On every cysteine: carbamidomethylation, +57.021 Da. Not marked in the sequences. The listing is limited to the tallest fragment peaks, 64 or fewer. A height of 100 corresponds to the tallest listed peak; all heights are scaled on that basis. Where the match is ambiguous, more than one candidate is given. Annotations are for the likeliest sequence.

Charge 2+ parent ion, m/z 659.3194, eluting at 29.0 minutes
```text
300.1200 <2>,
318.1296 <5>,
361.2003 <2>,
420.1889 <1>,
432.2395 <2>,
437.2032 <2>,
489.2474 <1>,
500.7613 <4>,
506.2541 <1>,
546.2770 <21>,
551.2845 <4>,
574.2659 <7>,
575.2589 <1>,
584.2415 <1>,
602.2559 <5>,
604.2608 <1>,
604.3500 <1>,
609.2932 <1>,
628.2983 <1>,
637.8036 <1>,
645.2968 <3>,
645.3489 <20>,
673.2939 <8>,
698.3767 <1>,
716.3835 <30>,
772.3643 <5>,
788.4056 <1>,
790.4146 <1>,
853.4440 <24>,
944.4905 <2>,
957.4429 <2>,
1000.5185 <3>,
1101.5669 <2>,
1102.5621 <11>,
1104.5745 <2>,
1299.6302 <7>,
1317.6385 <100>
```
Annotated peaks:
prec	1317.64
y7	716.38
y8	853.44
y5	546.28
y6	645.35
b6	673.29
a5	574.27
b3	318.13
b5	602.26
b7	772.36
y10++	551.28
y9++	500.76
a6	645.30
y9	1000.52
y2	361.20
y3	432.24
y10	1101.57
b10	957.44
b3-H2O	300.12
b5-H2O	584.24
Best hit: TDTFHAVGGAWR
Confidence: secure
Competing matches: n/a
Precursor mass error: -1.5 ppm
Cleavages seen: 8 of 11
Protein: Exopolyphosphatase (ppx1, A0A0H3C928)
Protein positions: 199-210
Observed mass: 1316.624 Da

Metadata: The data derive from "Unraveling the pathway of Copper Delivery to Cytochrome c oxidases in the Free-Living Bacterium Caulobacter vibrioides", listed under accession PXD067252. This one is from Caulobacter vibrioides NA1000. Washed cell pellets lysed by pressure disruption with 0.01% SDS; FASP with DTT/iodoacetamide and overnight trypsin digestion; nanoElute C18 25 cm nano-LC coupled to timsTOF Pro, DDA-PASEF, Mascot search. Recorded for this sample: strain: NA1000; material: whole cells. The protein sample was treated with trypsin for digestion. Source instrument: timsTOF Pro.